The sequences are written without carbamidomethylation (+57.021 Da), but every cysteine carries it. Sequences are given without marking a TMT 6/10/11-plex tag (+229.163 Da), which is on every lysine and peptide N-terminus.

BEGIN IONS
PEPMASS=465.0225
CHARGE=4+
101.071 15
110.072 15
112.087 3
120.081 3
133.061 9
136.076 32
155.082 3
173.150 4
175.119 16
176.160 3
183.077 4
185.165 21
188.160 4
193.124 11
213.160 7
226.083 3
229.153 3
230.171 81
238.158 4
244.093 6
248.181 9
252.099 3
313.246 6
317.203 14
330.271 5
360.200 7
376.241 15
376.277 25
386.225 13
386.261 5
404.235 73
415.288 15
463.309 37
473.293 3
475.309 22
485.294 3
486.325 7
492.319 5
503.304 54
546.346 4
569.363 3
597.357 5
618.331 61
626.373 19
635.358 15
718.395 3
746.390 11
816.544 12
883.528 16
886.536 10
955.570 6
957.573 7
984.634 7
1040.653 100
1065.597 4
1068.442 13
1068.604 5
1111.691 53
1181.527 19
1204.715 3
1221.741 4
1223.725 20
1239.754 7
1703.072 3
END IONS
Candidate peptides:
#1 SSVDQAGKYSK, firm, 99%
Modifications: only the fixed ones
Molecular formula: C73[13C]12H140N17[15N]3O25
Explained intensity: 69%
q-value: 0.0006
Protein: U3 small nucleolar ribonucleoprotein protein MPP10 (MPHOSPH10, O00566)
Position in protein: 602-612
Protein's organism: Homo sapiens
Stretches of unproven order: none
Fragment matches: y5 1040.653, tag ion 230.171, b2 404.235, b4 618.331, b3 503.304, y6 1111.691, y2 463.309, Imm-Y 136.076, y1 376.277, a3 475.309, y3 626.373, internal-GK 415.288, Imm-Q 101.071, a2 376.241, b1 317.203, b2-H2O 386.225, b5 746.390, internal-AGK 486.325, y7 1239.754, internal-DQ 244.093, y4++ 492.319, y7-H2O 1221.741, a5 718.395

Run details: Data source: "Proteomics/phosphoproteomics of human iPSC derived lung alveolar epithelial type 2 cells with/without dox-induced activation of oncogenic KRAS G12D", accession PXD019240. Sample source (organism): Homo sapiens. Sample conditions: strain: iPSC line with NKX2-1 GFP and SFTPC tdTomato reporters; material: iPSC-derived alveolar epithelial type 2 cells; genotype: doxycycline-inducible KRAS G12D in AAVS1; extract: whole proteome; tmt mix: doxycycline vs vehicle. The protein sample was treated with trypsin for digestion. Instrument: Q Exactive HF-X. Processing: isotope clusters collapsed and converted to charge 1; other peaks left as measured.